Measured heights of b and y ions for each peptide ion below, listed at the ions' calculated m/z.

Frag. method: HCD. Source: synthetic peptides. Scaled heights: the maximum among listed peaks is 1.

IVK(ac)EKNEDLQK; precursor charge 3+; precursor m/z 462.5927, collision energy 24
147.113, 0.030 = y1 | 213.160, 0.110 = b2 | 275.171, 0.010 = y2 | 383.265, 0.020 = b3 | 388.255, 0.040 = y3 |
437.735, 0.010 = y7^2 | 499.761, 0.030 = b8^2 | 502.256, 0.040 = y8^2 | 503.282, 0.030 = y4 | 587.309, 1.000 = y9^2 |
632.325, 0.020 = y5 | 636.843, 0.640 = y10^2 | 746.368, 0.030 = y6 | 874.463, 0.020 = y7 | 998.515, 0.010 = b8 |
1003.505, 0.020 = y8

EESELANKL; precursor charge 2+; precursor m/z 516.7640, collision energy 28
132.102, 1.000 = y1 | 259.092, 0.350 = b2 | 260.197, 0.450 = y2 | 374.240, 0.340 = y3 | 445.277, 0.800 = y4 |
558.361, 0.480 = y5 | 687.404, 0.110 = y6 | 774.436, 0.300 = y7

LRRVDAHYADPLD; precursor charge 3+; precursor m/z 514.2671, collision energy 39
134.045, 0.040 = y1 | 247.129, 0.020 = y2 | 320.698, 0.090 = b5^2 | 344.182, 0.030 = y3 | 356.217, 0.020 = b6^2 |
424.746, 0.460 = b7^2 | 506.278, 0.140 = b8^2 | 541.796, 0.130 = b9^2 | 599.310, 1.000 = b10^2 | 640.389, 0.060 = b5 |
647.836, 0.040 = b11^2 | 711.426, 0.010 = b6

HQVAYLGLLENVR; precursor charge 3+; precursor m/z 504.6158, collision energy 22
175.119, 0.040 = y1 | 266.125, 0.030 = b2 | 274.187, 0.030 = y2 | 300.150, 0.040 = b5^2 | 315.682, 0.330 = y5^2 |
356.692, 0.120 = b6^2 | 365.193, 0.020 = b3 | 372.224, 0.100 = y6^2 | 385.203, 0.230 = b7^2 | 388.230, 0.230 = y3 |
400.735, 0.070 = y7^2 | 436.230, 0.120 = b4 | 441.745, 0.170 = b8^2 | 457.277, 0.050 = y8^2 | 498.287, 0.070 = b9^2 |
517.273, 1.000 = y4 | 599.294, 0.690 = b5 | 630.357, 0.960 = y5 | 712.378, 0.190 = b6 | 743.441, 0.130 = y6 |
769.399, 0.930 = b7 | 800.462, 0.530 = y7 | 882.483, 0.540 = b8 | 913.547, 0.030 = y8 | 995.567, 0.010 = b9

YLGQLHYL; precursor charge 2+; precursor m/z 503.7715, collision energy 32
132.102, 0.150 = y1 | 277.155, 0.210 = b2 | 295.165, 0.100 = y2 | 334.176, 0.040 = b3 | 356.692, 0.010 = b6^2 |
432.224, 0.540 = y3 | 462.235, 0.010 = b4 | 545.308, 0.140 = y4 | 712.378, 0.200 = b6 | 730.388, 1.000 = y6 |
843.472, 0.240 = y7 | 875.441, 0.030 = b7

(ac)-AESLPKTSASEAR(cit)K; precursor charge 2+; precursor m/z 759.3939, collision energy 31
147.113, 0.530 = y1 | 243.098, 0.210 = b2 | 304.198, 0.060 = y2 | 330.130, 0.730 = b3 | 375.235, 0.060 = y3 |
443.214, 0.090 = b4 | 538.291, 0.400 = y10^2 | 638.349, 0.080 = y12^2 | 662.347, 0.080 = y6 | 749.379, 0.080 = y7 |
850.427, 0.110 = y8 | 1075.574, 1.000 = y10 | 1143.553, 0.080 = b11

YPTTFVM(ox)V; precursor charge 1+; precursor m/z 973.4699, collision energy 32
261.123, 0.590 = b2 | 265.122, 1.000 = y2 | 362.171, 0.340 = b3 | 364.190, 0.540 = y3 | 463.219, 0.390 = b4 |
511.258, 0.130 = y4 | 610.287, 0.470 = b5 | 709.356, 0.510 = b6 | 810.407, 0.260 = y7

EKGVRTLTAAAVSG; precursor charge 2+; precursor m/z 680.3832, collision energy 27
163.071, 0.150 = y2 | 258.145, 0.020 = b2 | 262.140, 0.080 = y3 | 315.166, 0.020 = b3 | 333.177, 0.020 = y4 |
404.214, 0.010 = y5 | 414.235, 0.020 = b4 | 478.780, 0.040 = b9^2 | 514.298, 0.250 = b10^2 | 549.817, 1.000 = b11^2 |
599.351, 0.540 = b12^2 | 642.867, 0.210 = b13^2 | 671.383, 0.090 = b6 | 784.468, 0.030 = b7 | 885.515, 0.020 = b8 |
956.552, 0.040 = b9 | 1027.589, 0.100 = b10 | 1098.627, 0.340 = b11 | 1102.621, 0.030 = y12 | 1197.695, 0.090 = b12